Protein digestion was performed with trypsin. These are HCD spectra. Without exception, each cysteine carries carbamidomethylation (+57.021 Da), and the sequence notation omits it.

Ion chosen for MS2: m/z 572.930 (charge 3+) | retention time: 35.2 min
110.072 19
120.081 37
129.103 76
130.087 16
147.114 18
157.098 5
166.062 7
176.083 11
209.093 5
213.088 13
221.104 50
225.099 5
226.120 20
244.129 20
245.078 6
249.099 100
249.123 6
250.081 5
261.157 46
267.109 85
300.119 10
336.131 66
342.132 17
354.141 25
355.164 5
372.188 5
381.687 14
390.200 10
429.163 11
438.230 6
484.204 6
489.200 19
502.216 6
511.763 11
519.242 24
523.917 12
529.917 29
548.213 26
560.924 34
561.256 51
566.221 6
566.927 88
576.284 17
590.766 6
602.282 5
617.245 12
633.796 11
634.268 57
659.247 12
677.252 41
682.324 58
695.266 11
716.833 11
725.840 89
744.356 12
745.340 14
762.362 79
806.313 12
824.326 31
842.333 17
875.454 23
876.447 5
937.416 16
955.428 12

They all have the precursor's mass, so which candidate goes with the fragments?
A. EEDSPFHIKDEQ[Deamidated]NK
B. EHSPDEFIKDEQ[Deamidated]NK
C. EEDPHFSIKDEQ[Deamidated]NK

B. Matched b and y fragment ions: 11 for A, 20 for B and 11 for C.

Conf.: fairly high
Labelled peaks:
* 110.072 = imm H
* 120.081 = imm F
* 129.103 = y1-H2O
* 130.087 = y1-NH3
* 147.114 = y1
* 213.088 = int PD
* 225.099 = int HS
* 244.129 = y2-NH3
* 245.078 = int DE
* 249.099 = b2-H2O
* 261.157 = y2
* 267.109 = b2
* 300.119 = int SPD
* 336.131 = b3-H2O
* 342.132 = int PDE
* 354.141 = b3
* 372.188 = y3-H2O
* 381.687 = y6 2+
* 390.200 = y3
* 429.163 = int SPDE
* 438.230 = y7 2+
* 489.200 = int PDEF
* 502.216 = y4-NH3
* 511.763 = y8 2+
* 519.242 = y4
* 529.917 = y13 3+
* 548.213 = b5-H2O
* 566.221 = b5
* 566.927 = precursor-H2O 3+
* 576.284 = y9 2+
* 590.766 = b10-H2O 2+
* 602.282 = int PDEFI
* 617.245 = y5-NH3
* 633.796 = y10 2+
* 634.268 = y5
* 677.252 = b6-H2O
* 682.324 = y11 2+
* 695.266 = b6
* 716.833 = y12-H2O 2+
* 725.840 = y12 2+
* 744.356 = y6-H2O
* 745.340 = y6-NH3
* 762.362 = y6
* 824.326 = b7-H2O
* 842.333 = b7
* 875.454 = y7
* 937.416 = b8-H2O
* 955.428 = b8